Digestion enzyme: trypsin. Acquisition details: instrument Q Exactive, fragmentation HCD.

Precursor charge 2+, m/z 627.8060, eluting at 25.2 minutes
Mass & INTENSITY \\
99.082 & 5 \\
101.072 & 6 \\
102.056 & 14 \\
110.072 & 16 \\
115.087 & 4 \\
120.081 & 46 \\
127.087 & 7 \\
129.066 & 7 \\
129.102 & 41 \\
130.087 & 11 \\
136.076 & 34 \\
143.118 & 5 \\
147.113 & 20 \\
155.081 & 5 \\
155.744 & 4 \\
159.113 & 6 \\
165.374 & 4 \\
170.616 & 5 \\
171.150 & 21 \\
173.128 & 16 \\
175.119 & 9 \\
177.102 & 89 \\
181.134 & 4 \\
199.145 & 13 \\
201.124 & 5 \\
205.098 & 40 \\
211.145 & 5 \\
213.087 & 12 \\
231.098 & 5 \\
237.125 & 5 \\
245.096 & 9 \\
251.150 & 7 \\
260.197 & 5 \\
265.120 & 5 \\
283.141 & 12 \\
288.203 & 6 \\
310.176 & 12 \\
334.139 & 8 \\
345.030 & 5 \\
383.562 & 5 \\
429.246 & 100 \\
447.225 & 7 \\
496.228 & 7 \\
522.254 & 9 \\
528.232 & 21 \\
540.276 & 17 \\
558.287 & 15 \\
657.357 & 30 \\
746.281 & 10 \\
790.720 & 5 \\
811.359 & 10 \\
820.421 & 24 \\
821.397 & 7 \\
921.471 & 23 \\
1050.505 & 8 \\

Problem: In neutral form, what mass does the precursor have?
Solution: Neutral mass = 2 × (m/z − 1.00728) = 1253.597 Da.

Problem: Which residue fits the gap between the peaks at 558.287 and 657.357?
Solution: Measured gap 99.070 versus residue mass 99.068: a match to valine (V).

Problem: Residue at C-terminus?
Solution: That is lysine (K).

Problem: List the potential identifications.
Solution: GFETYVEPGQK
Est. probability: 99%

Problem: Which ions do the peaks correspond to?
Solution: y1 = 147.113 | y4 = 429.246 | y5 = 558.287 | y6 = 657.357 | y7 = 820.421 | y8 = 921.471 | y9 = 1050.505 | b2 = 205.098 | b3 = 334.139 | y1-H2O = 129.102 | y1-NH3 = 130.087 | y5-H2O = 540.276 | a2 = 177.102 | internal PG-CO = 127.087 | internal PG = 155.081 | internal ET-H2O = 213.087 | internal ET = 231.098 | internal TY-CO = 237.125 | internal TY = 265.120 | internal PGQ = 283.141 | imm Q = 101.072 | imm E = 102.056 | imm F = 120.081 | imm Y = 136.076

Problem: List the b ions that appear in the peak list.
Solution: b2 and b3.

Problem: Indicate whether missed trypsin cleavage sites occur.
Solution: No.

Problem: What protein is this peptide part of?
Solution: PTS system, glucose subfamily, IIA component (ptbA, B0MHY1, Anaerostipes caccae), residues 95 to 105.